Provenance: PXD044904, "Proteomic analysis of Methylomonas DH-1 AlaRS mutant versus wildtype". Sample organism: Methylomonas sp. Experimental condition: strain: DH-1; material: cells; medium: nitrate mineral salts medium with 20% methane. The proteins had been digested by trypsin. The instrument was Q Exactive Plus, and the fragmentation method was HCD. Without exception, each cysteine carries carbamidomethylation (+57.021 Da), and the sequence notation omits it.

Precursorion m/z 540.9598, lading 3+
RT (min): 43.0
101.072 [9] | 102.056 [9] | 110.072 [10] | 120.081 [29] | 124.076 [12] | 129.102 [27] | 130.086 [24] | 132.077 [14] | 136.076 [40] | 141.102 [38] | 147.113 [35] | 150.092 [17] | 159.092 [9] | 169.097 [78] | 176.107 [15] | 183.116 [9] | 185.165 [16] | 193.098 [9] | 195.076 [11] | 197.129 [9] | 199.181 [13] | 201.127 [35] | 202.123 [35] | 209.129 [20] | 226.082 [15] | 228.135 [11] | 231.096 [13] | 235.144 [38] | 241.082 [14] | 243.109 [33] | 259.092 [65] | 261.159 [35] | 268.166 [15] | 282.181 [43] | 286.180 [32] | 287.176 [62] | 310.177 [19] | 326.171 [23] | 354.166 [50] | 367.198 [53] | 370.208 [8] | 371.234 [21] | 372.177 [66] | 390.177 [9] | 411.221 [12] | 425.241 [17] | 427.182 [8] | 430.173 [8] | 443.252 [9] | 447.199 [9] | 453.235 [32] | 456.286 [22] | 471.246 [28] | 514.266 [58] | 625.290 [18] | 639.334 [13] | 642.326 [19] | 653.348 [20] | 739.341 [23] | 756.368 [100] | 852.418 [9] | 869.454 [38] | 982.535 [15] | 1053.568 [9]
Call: EEIVPALINQFGYK, 0.99
Theoretical neutral mass: 1619.8559 Da
Precursor error: +1.0 ppm
Intensity explained: 65%
Backbone bonds with an ion: 12 of 13
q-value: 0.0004
Protein match: Large ribosomal subunit protein uL5 (rplE, A0A177N2X4)
Location: 10-23
Assignments: 101.07 Q immonium, 102.06 a1, 120.08 F immonium, 129.10 y1-H2O, 130.09 y1-NH3, 136.08 Y immonium, 141.10 int(PA-CO), 147.11 y1, 169.10 int(PA), 197.13 int(VP), 228.14 int(IN), 231.10 a2, 241.08 b2-H2O, 243.11 int(NQ), 259.09 b2, 268.17 int(VPA), 282.18 int(PAL), 310.18 y2, 354.17 b3-H2O, 367.20 y3, 372.18 b3, 390.18 int(NQF), 443.25 a4, 447.20 int(NQFG), 453.24 b4-H2O, 471.25 b4, 514.27 y4, 639.33 b6, 642.33 y5, 739.34 y6-NH3, 756.37 y6, 852.42 y7-NH3, 869.45 y7, 982.54 y8, 1053.57 y9